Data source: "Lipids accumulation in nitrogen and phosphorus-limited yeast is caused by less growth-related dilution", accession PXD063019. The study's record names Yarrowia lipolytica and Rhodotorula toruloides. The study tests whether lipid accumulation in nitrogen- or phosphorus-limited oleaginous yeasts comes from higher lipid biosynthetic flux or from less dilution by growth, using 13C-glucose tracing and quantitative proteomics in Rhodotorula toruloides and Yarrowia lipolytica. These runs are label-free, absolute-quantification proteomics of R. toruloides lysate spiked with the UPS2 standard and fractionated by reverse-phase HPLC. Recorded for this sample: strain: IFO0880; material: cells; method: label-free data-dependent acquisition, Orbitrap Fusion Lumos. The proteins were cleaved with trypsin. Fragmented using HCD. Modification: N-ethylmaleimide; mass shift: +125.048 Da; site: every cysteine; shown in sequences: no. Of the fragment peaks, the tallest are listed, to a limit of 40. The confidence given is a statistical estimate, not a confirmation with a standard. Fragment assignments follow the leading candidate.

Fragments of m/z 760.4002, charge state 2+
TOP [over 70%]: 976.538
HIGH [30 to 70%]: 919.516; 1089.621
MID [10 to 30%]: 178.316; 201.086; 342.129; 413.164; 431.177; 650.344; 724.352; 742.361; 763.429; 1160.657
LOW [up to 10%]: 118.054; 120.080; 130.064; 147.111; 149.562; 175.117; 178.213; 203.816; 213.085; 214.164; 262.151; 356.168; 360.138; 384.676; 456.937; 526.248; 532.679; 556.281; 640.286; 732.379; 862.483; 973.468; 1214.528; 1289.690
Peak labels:
175.117: y1 +R
262.151: y2 +S
650.344: y6
763.429: y7 +L
919.516: y9 +GV
976.538: y10 +G
1089.621: y11 +L
1160.657: y12 +A
1289.690: y13 +E
360.138: b3 +ETE
431.177: b4 +A
213.085: b2-H2O
342.129: b3-H2O
413.164: b4-H2O
526.248: b5-H2O
640.286: b7-H2O
201.086: EA internal
Candidate: ETEALGGVLSTSLSR [very strong]
Mods: none; Formula: C63H110N18O25; Intensity explained: 73%; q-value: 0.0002; Observed mass: 1518.786 Da